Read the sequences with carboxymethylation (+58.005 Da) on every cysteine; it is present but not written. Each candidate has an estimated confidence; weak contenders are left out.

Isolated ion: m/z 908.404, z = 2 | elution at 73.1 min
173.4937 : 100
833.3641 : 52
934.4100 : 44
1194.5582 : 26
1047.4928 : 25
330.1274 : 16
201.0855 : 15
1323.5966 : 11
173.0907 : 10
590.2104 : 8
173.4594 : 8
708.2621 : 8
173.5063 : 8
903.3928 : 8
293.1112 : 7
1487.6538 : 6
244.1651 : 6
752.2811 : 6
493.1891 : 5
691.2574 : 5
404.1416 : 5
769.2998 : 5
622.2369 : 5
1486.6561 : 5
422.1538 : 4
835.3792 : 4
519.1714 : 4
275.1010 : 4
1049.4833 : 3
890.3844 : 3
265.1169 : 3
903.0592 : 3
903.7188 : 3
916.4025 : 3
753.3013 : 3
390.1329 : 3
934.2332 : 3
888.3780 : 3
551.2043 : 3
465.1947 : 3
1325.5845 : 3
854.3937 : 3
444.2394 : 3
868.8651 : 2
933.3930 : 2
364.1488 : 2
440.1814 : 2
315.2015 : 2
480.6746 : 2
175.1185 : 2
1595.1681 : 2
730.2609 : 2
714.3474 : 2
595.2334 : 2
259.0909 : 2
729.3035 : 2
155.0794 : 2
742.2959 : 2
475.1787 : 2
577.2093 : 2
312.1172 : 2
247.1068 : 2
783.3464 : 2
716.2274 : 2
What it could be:
1) AEEYEFLTP(+15.99)M(+15.99)EEAPK (0.75)
Measured neutral mass: 1814.793 Da
Explained peaks: 244.17 -> y2 | 315.20 -> y3 | 444.24 -> y4 | 833.36 -> y7 | 934.41 -> y8 | 1047.49 -> y9 | 1194.56 -> y10 | 1323.60 -> y11 | 1486.66 -> y12 | 201.09 -> b2 | 330.13 -> b3 | 493.19 -> b4 | 622.24 -> b5 | 769.30 -> b6 | 916.40 -> y8-H2O | 312.12 -> b3-H2O | 475.18 -> b4-H2O | 173.09 -> a2 | 465.19 -> a4 | 259.09 -> internal-EE | 265.12 -> internal-EY-CO | 275.10 -> internal-EY-H2O | 293.11 -> internal-EY | 390.13 -> internal-P(+15.99)M(+15.99)E | 404.14 -> internal-EEY-H2O | 422.15 -> internal-EEY | 440.18 -> internal-YEF | 519.17 -> internal-P(+15.99)M(+15.99)EE | 590.21 -> internal-P(+15.99)M(+15.99)EEA | 1487.65 -> y12 isotope

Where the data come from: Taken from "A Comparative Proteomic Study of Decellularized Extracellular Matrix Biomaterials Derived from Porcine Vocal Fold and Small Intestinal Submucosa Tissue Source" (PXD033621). The origin of the sample is Sus scrofa. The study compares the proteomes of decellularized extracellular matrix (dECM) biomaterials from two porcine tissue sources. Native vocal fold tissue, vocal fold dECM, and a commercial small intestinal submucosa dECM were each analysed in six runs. The sample: material: small intestinal submucosa; treatment: decellularized (commercial). Proteolytic enzyme: trypsin. Source instrument: Orbitrap Fusion.